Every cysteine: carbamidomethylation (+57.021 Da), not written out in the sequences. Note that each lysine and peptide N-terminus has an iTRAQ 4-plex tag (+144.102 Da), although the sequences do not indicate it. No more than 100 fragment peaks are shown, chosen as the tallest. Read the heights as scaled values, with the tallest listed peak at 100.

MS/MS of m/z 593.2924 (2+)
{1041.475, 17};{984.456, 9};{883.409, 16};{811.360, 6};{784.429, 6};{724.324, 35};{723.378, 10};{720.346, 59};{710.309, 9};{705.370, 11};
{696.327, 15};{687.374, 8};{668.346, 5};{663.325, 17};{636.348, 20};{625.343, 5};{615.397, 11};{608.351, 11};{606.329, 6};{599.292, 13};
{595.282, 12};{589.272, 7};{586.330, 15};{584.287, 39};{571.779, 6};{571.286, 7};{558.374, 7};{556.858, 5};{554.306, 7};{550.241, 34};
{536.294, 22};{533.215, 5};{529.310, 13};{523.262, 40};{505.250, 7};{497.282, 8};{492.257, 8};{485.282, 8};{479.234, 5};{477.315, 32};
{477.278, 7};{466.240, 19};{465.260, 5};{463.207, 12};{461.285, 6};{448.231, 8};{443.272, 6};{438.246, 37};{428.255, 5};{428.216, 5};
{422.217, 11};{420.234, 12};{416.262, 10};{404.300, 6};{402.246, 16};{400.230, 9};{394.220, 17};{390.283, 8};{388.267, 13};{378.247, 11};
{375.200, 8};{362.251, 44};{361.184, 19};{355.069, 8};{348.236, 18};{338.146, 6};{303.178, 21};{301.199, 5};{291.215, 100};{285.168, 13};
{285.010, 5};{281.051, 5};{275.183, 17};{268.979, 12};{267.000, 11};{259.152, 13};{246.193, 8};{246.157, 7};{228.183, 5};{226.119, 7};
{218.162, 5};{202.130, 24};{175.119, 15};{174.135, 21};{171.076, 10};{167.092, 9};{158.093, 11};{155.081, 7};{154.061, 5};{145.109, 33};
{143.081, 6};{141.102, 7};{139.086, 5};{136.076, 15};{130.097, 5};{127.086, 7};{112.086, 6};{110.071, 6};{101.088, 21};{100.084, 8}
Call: GTYGLSCQR (99%)
Elemental formula: C46[13C]3H80N15[15N]O16S
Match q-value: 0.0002
Protein match: Apolipoprotein B-100 (APOB, P04114)
Protein positions: 1499-1507
Organism: Homo sapiens
Neutral mass: 1184.570 Da
What each peak is: [(720.346, "y6"), (523.262, "b4"), (584.287, "precursor-H2O^2"), (438.246, "a3"), (550.241, "y4"), (145.109, "tag ion"), (202.130, "b1"), (303.178, "b2"), (174.135, "a1"), (636.348, "b5"), (466.240, "b3"), (275.183, "a2"), (663.325, "y5"), (883.409, "b7"), (136.076, "imm Y"), (175.119, "y1"), (285.168, "b2-H2O"), (463.207, "y3"), (158.093, "y1-NH3"), (608.351, "a5"), (705.370, "b6-H2O"), (723.378, "b6"), (984.456, "y8"), (448.231, "b3-H2O"), (505.250, "b4-H2O"), (112.086, "imm R-NH3"), (533.215, "y4-NH3")]

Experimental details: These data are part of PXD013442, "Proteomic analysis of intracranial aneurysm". Sample from Homo sapiens. Sample conditions: material: brain vessel tissue; groups in itraq mix: control and three intracranial aneurysm subgroups (pooled). Protein digestion was performed with trypsin. How were the spectra acquired? On LTQ Orbitrap, using HCD.